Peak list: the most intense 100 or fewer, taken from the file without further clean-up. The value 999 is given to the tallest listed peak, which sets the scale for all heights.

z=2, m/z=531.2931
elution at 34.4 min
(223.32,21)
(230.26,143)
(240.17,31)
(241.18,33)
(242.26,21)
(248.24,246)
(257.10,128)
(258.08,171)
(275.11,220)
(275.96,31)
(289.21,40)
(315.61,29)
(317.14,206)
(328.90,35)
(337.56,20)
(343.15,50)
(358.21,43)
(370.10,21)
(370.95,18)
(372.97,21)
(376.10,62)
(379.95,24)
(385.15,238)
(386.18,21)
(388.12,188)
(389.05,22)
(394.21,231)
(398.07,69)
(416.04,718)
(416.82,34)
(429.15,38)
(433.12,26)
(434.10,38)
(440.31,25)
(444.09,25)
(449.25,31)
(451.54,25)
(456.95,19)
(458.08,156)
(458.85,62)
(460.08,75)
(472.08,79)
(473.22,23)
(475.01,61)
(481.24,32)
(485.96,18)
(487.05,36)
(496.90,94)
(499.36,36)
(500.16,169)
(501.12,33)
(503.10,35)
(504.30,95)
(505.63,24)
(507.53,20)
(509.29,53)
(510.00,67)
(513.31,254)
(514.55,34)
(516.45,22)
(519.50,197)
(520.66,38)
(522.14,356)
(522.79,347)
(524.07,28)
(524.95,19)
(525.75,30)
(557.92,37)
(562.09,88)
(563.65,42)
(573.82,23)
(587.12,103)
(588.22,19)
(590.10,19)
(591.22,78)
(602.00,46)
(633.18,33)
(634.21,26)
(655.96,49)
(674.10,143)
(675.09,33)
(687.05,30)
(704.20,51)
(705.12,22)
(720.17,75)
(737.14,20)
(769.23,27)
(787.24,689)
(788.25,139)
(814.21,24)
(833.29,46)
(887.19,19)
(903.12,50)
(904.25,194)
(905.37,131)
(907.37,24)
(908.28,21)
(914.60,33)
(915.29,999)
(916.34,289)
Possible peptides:
#1 [TMT6plex]-QAASSLQQ	99%
PTMs: a TMT 6/10/11-plex tag on the N-terminus; Error: +0.1 ppm; Cleavages seen: 7 of 7; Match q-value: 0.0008; Protein: Stress-70 protein, mitochondrial (HSPA9, P38646); Position in protein: 635-642; Organism: Homo sapiens; Precursor neutral mass: 1060.572 Da
Explained peaks:
y_2 275.11
y_3 388.12
y_3+i 389.05
b_2 429.15
y_4-17 458.08
a_3 472.08
y_4 475.01
b_3 500.16
b_3+i 501.12
prec-18^2 522.14
y_5 562.09
b_4 587.12
b_4+i 588.22
y_6 633.18
b_5 674.10
b_5+i 675.09
y_7 704.20
y_7+i 705.12
b_6-18 769.23
b_6 787.24
b_6+i 788.25
b_7 915.29
b_7+i 916.34

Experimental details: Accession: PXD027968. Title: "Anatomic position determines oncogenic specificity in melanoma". In terms of species, the sample is from Homo sapiens. The sample: strain: WM3918; material: melanoma cells; genotype: CRKL overexpression; extract: anti-V5 immunoprecipitation; multiplexed groups: V5-tagged CRKL bait (6 replicates) and untagged CRKL control (5 replicates). Protease for the digest: trypsin. Spectra from Orbitrap Fusion Lumos, fragmentation method CID. The fragment scans are low resolution (about ±0.5 m/z).